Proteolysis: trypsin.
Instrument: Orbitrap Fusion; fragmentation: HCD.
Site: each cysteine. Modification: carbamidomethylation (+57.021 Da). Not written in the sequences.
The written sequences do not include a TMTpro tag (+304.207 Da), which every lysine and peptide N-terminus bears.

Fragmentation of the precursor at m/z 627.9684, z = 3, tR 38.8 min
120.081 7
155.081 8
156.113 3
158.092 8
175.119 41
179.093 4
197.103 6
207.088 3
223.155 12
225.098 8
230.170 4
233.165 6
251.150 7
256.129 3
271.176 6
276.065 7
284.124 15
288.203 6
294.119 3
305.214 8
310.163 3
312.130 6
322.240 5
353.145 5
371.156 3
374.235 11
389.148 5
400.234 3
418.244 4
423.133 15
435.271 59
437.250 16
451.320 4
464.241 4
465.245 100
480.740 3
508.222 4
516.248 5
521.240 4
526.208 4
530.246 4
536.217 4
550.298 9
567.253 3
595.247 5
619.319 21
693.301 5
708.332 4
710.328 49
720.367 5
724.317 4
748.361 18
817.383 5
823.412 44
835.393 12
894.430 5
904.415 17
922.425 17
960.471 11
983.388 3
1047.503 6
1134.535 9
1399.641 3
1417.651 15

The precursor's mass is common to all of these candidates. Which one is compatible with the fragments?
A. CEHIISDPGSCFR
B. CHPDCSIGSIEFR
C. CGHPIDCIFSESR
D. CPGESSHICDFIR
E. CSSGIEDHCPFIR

Option D, CPGESSHICDFIR. Compare the matched b and y ions: 3 for A, 3 for B, 3 for C, 18 for D and 6 for E.

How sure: confident, 99%
Fragment annotation: 465.25 = b1 | 435.27 = y3 | 710.33 = y5 | 823.41 = y6 | 175.12 = y1 | 619.32 = b3 | 748.36 = b4 | 922.43 = b6 | 904.42 = b6-H2O | 437.25 = a1 | 284.12 = int(PGE) | 1417.65 = y12 | 423.13 = int(CDF) | 223.16 = int(HI-CO) | 835.39 = b5 | 960.47 = y7 | 550.30 = y4 | 1134.54 = y9 | 225.10 = int(SH) | 158.09 = y1-NH3 | 305.21 = tag ion | 155.08 = int(PG) | 276.07 = int(CD) | 251.15 = int(HI) | 120.08 = imm(F) | 1047.50 = y8 | 197.10 = int(SH-CO) | 312.13 = int(SSH) | 288.20 = y2 | 271.18 = y2-NH3 | 817.38 = b5-H2O | 389.15 = int(ICD) | 894.43 = a6 | 693.30 = y5-NH3 | 595.25 = int(PGESSH) | 720.37 = a4 | 536.22 = int(ICDF) | 418.24 = y3-NH3 | 530.25 = b7²⁺ | 521.24 = b7-H2O²⁺ | 724.32 = b10²⁺ | 526.21 = int(HICD) | 480.74 = y7²⁺ | 207.09 = int(SH-H2O) | 371.16 = int(PGES) | 1399.64 = y12-H2O | 294.12 = int(SSH-H2O)